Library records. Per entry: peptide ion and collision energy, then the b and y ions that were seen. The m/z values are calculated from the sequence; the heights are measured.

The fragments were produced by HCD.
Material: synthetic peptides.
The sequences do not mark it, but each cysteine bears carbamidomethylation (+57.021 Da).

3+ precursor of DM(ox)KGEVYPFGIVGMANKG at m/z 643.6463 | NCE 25
1253.587	10.2 [b11]
1140.503	24.8 [b10]
1090.571	17.5 [y11]
1083.482	6.0 [b9]
993.519	12.8 [y10]
846.450	41.3 [y9]
839.360	63.8 [b7]
789.429	9.8 [y8]
705.342	9.7 [b13++]
676.831	13.6 [b12++]
676.345	69.8 [y7]
627.297	53.9 [b11++]
577.276	100.0 [y6]
570.755	44.0 [b10++]
545.789	98.2 [y11++]
542.244	7.0 [b9++]
520.255	15.6 [y5]
468.710	30.9 [b8++]
420.184	9.1 [b7++]
395.218	3.6 [y8++]
389.214	10.3 [y4]
338.676	15.6 [y7++]
318.177	7.8 [y3]
263.070	2.3 [b2]
204.134	6.4 [y2]

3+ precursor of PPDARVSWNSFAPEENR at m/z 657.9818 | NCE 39
1435.660	6.1 [y12]
1336.592	9.1 [y11]
1328.638	1.8 [b12]
1249.560	4.1 [y10]
1110.533	3.8 [b10]
1063.480	10.4 [y9]
1023.501	3.5 [b9]
949.437	17.7 [y8]
937.943	31.5 [y16++]
909.458	3.2 [b8]
889.416	7.8 [y15++]
862.405	18.3 [y7]
831.903	78.1 [y14++]
796.384	2.0 [y13++]
723.378	2.5 [b7]
715.337	45.8 [y6]
644.300	100.0 [y5]
636.346	1.7 [b6]
629.304	1.3 [b11++]
555.770	10.6 [b10++]
547.247	24.9 [y4]
537.278	3.3 [b5]
512.254	12.0 [b9++]
455.233	3.6 [b8++]
418.204	28.6 [y3]
362.193	3.1 [b7++]
358.172	2.1 [y6++]
322.654	22.0 [y5++]
310.140	2.7 [b3]
289.162	50.5 [y2]
269.143	1.2 [b5++]
195.113	2.9 [b2]
175.119	36.6 [y1]

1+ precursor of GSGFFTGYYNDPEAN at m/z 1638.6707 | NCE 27
1506.617	15.1 [b14]
1435.580	8.9 [b13]
1290.527	6.1 [y11]
1209.485	62.8 [b11]
1143.459	9.7 [y10]
1094.458	15.1 [b10]
1042.411	15.5 [y9]
985.390	10.2 [y8]
980.415	21.3 [b9]
822.326	32.0 [y7]
817.352	29.6 [b8]
659.263	11.9 [y6]
654.288	8.3 [b7]
597.267	13.1 [b6]
545.220	22.2 [y5]
496.219	4.4 [b5]
430.193	100.0 [y4]
349.151	4.5 [b4]
204.098	2.0 [y2]
133.061	1.5 [y1]

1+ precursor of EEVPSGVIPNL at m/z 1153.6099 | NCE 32
811.420	25.6 [b8]
796.456	11.9 [y8]
698.336	59.3 [b7]
599.267	53.8 [b6]
456.282	36.5 [y4]
455.214	4.5 [b4]
358.161	15.0 [b3]
343.198	100.0 [y3]
259.092	20.7 [b2]
246.145	12.2 [y2]

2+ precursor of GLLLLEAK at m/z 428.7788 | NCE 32
686.445	81.6 [y6]
573.361	96.9 [y5]
460.277	100.0 [y4]
397.281	2.7 [b4]
347.193	40.3 [y3]
343.726	1.5 [y6++]
287.184	1.2 [y5++]
284.197	33.7 [b3]
218.150	86.3 [y2]
171.113	53.3 [b2]
147.113	40.6 [y1]